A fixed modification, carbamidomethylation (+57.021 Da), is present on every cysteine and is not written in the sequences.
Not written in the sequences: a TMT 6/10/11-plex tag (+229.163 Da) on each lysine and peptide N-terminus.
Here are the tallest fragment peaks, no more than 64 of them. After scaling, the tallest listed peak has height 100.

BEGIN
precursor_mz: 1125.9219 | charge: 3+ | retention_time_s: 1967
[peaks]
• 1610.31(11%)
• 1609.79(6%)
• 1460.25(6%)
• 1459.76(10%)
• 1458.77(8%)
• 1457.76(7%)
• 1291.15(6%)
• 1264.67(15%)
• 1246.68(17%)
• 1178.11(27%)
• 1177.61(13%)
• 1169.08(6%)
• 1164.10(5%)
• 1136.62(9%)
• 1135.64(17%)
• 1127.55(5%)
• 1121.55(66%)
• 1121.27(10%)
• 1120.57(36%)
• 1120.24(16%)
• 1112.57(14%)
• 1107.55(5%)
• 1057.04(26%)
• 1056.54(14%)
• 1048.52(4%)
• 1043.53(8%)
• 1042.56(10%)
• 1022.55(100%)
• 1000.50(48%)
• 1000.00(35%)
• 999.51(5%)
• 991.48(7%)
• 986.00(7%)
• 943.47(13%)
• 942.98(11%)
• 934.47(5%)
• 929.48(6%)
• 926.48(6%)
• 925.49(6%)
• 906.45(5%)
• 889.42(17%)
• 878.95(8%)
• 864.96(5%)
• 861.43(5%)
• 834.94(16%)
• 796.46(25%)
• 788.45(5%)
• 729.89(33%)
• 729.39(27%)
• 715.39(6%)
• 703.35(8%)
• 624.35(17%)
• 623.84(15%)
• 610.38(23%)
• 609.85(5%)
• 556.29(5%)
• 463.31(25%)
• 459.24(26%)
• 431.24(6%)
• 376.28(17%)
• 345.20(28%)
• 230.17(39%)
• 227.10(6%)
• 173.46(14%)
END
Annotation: y1 = 376.28; y2 = 463.31; y3 = 610.38; y4 = 796.46; y5 = 925.49; y6 = 1022.55; y7 = 1135.64; y8 = 1264.67; b1 = 345.20; b2 = 459.24; b3 = 556.29; b4 = 703.35; b6 = 889.42; b7 = 1246.68; b7++ = 623.84; b9 = 1457.76; b9++ = 729.39; b11++ = 834.94; b13++ = 942.98; b14++ = 1000.00; b15++ = 1056.54; b17++ = 1177.61; y16-NH3++ = 1057.04; b13-NH3++ = 934.47; b14-NH3++ = 991.48; b17-NH3++ = 1169.08; a2 = 431.24; a6 = 861.43; precursor-NH3+++ = 1120.24; PE internal = 227.10; PFGEK internal = 788.45; whole tag = 230.17; b7++ M+1 = 624.35; b9++ M+1 = 729.89; b14++ M+1 = 1000.50; precursor-NH3+++ M+1 = 1120.57; b17++ M+1 = 1178.11; b9 M+1 = 1458.77; b9 M+2 = 1459.76
Candidates, best first:
* DNPFGEKPNPNSENIELPEWFSK - secure, 99%
Modifications: only the fixed ones | Chemical formula: C145[13C]12H234N33[15N]3O46 | Precursor mass error: +1.4 ppm | Share of listed intensity explained: 76% | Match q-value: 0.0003 | Order taken from the database: G5-E6, P8-N9, P10-N11, S12-E13

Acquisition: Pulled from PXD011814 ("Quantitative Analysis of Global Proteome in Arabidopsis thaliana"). The sample was sourced from Arabidopsis thaliana. Sample conditions: material: seedling. Enzymatic digestion was performed using trypsin. The instrument was Q Exactive, and the fragmentation method was HCD.